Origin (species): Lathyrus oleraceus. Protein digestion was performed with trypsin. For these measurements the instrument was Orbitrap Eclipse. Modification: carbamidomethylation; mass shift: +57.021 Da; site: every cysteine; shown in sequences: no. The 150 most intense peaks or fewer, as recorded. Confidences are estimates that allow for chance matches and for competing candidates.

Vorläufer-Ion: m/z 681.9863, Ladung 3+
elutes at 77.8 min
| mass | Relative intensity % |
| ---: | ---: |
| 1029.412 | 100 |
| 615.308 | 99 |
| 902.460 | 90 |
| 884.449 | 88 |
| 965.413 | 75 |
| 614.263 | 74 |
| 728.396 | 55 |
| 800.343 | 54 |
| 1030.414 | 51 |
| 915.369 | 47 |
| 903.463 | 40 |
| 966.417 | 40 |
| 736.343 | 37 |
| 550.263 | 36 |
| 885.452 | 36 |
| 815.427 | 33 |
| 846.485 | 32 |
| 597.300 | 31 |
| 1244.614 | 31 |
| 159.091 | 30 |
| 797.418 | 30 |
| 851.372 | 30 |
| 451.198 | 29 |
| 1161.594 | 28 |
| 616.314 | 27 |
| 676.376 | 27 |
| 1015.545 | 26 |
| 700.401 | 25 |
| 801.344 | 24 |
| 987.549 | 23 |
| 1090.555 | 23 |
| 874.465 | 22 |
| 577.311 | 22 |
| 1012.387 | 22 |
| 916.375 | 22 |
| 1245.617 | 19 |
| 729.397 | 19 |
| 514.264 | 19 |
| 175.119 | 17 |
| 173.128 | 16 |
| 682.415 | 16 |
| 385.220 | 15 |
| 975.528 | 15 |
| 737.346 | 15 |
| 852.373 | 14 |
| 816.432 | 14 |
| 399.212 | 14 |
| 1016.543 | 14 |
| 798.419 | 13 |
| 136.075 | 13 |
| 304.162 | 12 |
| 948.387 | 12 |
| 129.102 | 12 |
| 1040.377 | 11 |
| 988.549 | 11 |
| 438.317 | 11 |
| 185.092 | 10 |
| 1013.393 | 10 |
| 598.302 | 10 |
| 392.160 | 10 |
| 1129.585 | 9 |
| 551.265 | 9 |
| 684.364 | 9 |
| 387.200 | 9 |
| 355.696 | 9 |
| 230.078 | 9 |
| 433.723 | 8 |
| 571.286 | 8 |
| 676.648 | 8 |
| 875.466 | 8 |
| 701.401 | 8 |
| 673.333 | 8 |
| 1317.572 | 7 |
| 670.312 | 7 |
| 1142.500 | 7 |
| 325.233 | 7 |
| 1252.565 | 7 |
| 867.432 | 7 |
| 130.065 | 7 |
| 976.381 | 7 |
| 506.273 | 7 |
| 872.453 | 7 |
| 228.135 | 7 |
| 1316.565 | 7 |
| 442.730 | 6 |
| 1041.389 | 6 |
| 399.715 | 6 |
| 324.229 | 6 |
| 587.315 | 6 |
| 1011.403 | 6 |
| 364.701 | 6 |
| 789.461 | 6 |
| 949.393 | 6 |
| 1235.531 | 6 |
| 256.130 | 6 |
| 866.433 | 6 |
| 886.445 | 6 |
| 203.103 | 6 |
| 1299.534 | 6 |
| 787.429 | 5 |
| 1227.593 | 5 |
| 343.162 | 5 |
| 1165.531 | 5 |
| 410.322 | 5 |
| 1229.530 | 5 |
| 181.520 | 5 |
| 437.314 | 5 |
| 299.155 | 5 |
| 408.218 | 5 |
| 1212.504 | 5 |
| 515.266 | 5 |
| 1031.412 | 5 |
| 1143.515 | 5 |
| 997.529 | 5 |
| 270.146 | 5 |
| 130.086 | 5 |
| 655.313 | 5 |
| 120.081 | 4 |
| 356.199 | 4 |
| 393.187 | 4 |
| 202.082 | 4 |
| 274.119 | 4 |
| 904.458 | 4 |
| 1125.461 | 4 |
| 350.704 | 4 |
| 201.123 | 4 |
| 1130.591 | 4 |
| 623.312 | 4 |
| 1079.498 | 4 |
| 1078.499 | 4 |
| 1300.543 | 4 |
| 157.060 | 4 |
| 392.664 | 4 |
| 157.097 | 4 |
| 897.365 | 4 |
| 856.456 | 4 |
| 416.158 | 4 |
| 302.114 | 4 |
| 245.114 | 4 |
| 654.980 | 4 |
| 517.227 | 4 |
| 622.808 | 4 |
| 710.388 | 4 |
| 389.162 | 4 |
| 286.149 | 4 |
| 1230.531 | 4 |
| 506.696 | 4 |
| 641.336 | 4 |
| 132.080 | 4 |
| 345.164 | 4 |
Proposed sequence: RLDETISSINDWYM(ox)ER, secure
Elemental formula: C87H134N24O31S
Precursor mass error: +0.2 ppm
Bond coverage: 13 of 15
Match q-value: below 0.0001
Protein match: Outer envelope protein 80 (KIW84_057916, A0A9D4X4X6)
Measured neutral mass: 2042.937 Da
Fragment annotation: 175.119 = y1, 304.162 = y2, 451.198 = y3, 614.263 = y4, 800.343 = y5, 915.369 = y6, 1029.412 = y7, 1142.500 = y8, 1229.530 = y9, 1316.565 = y10, 385.220 = b3, 514.264 = b4, 615.308 = b5, 728.396 = b6, 364.701 = b6²⁺, 815.427 = b7, 408.218 = b7²⁺, 902.460 = b8, 1015.545 = b9, 1129.585 = b10, 1244.614 = b11, 622.808 = b11²⁺, 286.149 = y2-H2O, 387.200 = y3-CH4SO, 550.263 = y4-CH4SO, 736.343 = y5-CH4SO, 392.160 = y5-NH3²⁺, 851.372 = y6-CH4SO, 897.365 = y6-H2O, 965.413 = y7-CH4SO, 1011.403 = y7-H2O, 1012.387 = y7-NH3, 506.696 = y7-NH3²⁺, 1078.499 = y8-CH4SO, 1125.461 = y8-NH3, 1165.531 = y9-CH4SO, 1212.504 = y9-NH3, 1252.565 = y10-CH4SO, 1299.534 = y10-NH3, 597.300 = b5-H2O, 299.155 = b5-H2O²⁺, 710.388 = b6-H2O, 355.696 = b6-H2O²⁺, 797.418 = b7-H2O, 399.212 = b7-H2O²⁺, 884.449 = b8-H2O, 442.730 = b8-H2O²⁺, 997.529 = b9-H2O, 1227.593 = b11-NH3, 587.315 = a5, 700.401 = a6, 787.429 = a7, 874.465 = a8, 987.549 = a9, 173.128 = IS-CO internal, 201.123 = IS internal, 202.082 = ND-CO internal, 228.135 = IN internal, 230.078 = ND internal, 274.119 = DW-CO internal, 302.114 = DW internal, 343.162 = IND internal, 416.158 = NDW internal, 136.075 = imm. Y, 159.091 = imm. W, 356.199 = b6-H2O²⁺ 13C, 392.664 = y5-NH3²⁺ 13C, 399.715 = b7-H2O²⁺ 13C, 515.266 = b4 13C, 551.265 = y4-CH4SO 13C, 598.302 = b5-H2O 13C, 616.314 = b5 13C, 623.312 = b11²⁺ 13C, 701.401 = a6 13C, 729.397 = b6 13C, 737.346 = y5-CH4SO 13C, 798.419 = b7-H2O 13C, 801.344 = y5 13C, 816.432 = b7 13C, 852.373 = y6-CH4SO 13C, 875.466 = a8 13C, 885.452 = b8-H2O 13C, 903.463 = b8 13C, 904.458 = b8 13C2, 916.375 = y6 13C, 966.417 = y7-CH4SO 13C, 988.549 = a9 13C, 1013.393 = y7-NH3 13C, 1016.543 = b9 13C, 1030.414 = y7 13C, 1031.412 = y7 13C2, 1079.498 = y8-CH4SO 13C, 1130.591 = b10 13C, 1230.531 = y9 13C, 1245.617 = b11 13C, 1300.543 = y10-NH3 13C, 1317.572 = y10 13C